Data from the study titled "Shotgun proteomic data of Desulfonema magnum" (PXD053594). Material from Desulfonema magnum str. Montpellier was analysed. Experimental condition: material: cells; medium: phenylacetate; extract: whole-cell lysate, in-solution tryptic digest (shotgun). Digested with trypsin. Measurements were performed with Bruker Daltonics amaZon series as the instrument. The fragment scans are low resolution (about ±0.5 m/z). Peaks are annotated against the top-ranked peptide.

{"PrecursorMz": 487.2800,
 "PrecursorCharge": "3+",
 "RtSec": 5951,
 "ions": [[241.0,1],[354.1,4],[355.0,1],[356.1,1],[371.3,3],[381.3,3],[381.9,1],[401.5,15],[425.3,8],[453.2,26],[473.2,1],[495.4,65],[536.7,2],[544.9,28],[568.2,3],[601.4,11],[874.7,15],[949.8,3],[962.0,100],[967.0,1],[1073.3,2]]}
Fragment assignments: 371.3 y3; 381.3 y6++; 874.7 y7; 495.4 y8++; 544.9 y9++; 601.4 y10++; 401.5 y10+++; 453.2 b4-H2O
Peptide candidates:
1. EELVDIVYKPVR (confidence 0.99)
Modified residues: none; Elemental formula: C67H110N16O20; Calculated mass: 1458.8082 Da; Matched intensity: 56%; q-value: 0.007; From protein: AprA (aprA, A6YCU3); Location: 500-511; Protein's organism: Desulfonema magnum; Observed mass: 1458.818 Da; Stretches of unproven order: V7-K9, P10-R12